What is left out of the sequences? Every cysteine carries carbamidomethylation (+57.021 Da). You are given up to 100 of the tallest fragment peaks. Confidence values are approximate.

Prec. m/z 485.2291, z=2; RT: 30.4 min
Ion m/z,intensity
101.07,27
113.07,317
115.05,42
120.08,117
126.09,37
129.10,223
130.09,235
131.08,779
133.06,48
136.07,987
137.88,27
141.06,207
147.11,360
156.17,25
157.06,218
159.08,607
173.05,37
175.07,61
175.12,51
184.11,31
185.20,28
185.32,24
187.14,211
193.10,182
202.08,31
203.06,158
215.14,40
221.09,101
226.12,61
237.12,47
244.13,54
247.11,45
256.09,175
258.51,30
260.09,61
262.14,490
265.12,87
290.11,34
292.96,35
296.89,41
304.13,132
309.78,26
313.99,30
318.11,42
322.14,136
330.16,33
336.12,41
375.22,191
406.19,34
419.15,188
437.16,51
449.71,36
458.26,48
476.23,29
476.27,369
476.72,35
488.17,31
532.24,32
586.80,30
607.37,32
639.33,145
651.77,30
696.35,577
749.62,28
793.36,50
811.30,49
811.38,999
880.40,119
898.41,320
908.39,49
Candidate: ASDGYTLDK (confidence 99%)
Formula: C41H64N10O17 | Calculated mass: 968.4451 Da | Matched intensity: 82% | Bonds covered: 8 of 8 | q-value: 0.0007 | Protein: V-type proton ATPase proteolipid subunit (Bm6434, A0A0K0JN52) | Observed mass: 968.444 Da
Assigned peaks: 147.11 y1 | 262.14 y2 | 375.22 y3 | 476.27 y4 | 639.33 y5 | 696.35 y6 | 811.38 y7 | 406.19 y7(2+) | 898.41 y8 | 449.71 y8(2+) | 159.08 b2 | 129.10 y1-H2O | 130.09 y1-NH3 | 244.13 y2-H2O | 458.26 y4-H2O | 793.36 y7-H2O | 880.40 y8-H2O | 141.06 b2-H2O | 256.09 b3-H2O | 131.08 a2 | 476.23 precursor-H2O(2+) | 173.05 int. DG | 175.07 int. SD-CO | 187.14 int. TL-CO | 193.10 int. GY-CO | 203.06 int. SD | 215.14 int. TL | 221.09 int. GY | 237.12 int. YT-CO | 247.11 int. YT-H2O | 260.09 int. SDG | 265.12 int. YT | 304.13 int. GYT-H2O | 322.14 int. GYT | 330.16 int. TLD | 336.12 int. DGY | 437.16 int. DGYT | 136.07 imm Y

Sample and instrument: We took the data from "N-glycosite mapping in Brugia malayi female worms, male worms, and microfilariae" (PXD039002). Organism(s): Brugia malayi. Recorded for this sample: material: whole worms; time: adult female; treatment: PNGase F deglycosylation in 18O water; extract: total tryptic peptides (no enrichment). Cleavage enzyme: trypsin. Spectra were acquired by HCD fragmentation; the instrument was Q Exactive.